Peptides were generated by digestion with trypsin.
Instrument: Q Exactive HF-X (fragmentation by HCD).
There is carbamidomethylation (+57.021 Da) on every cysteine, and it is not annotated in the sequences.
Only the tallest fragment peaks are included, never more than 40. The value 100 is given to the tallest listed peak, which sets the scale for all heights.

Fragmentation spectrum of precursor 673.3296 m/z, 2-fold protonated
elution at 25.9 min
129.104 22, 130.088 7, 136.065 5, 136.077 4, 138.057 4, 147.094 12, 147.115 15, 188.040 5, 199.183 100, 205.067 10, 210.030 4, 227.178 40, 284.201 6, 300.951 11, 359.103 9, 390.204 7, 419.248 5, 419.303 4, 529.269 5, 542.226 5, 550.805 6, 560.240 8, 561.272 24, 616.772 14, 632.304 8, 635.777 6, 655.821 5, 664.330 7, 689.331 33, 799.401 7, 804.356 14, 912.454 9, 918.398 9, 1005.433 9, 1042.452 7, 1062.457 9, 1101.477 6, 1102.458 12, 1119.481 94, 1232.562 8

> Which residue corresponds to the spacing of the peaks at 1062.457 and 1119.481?
The step is 57.024; glycine (G) has residue mass 57.021 and matches it.

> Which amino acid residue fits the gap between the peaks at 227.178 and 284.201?
The difference is 57.023, which corresponds to glycine (G), residue mass 57.021.

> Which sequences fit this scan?
ILGGSNDGAGNNEK - firm

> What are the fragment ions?
129.104,y1-18
130.088,y1-17
147.115,y1
199.183,a2
227.178,b2
284.201,b3
390.204,y3
560.240,y12^2+
561.272,y5
632.304,y6
664.330,precursor-18^2+
689.331,y7
804.356,y8
918.398,y9
1005.433,y10
1062.457,y11
1101.477,y12-18
1102.458,y12-17
1119.481,y12
1232.562,y13

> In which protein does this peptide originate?
Oleate hydratase (MX635_06600, A0AAW8R8S3, Carnobacterium divergens), residues 85 to 98 (not unique: other genes encoding it, 1).

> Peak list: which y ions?
y1, y3, y5, y6, y7, y8, y9, y10, y11, y12 and y13.

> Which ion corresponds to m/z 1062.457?
m/z 1062.457 is identified as y11, representing the last 11 residues (GSNDGAGNNEK), charge 1+.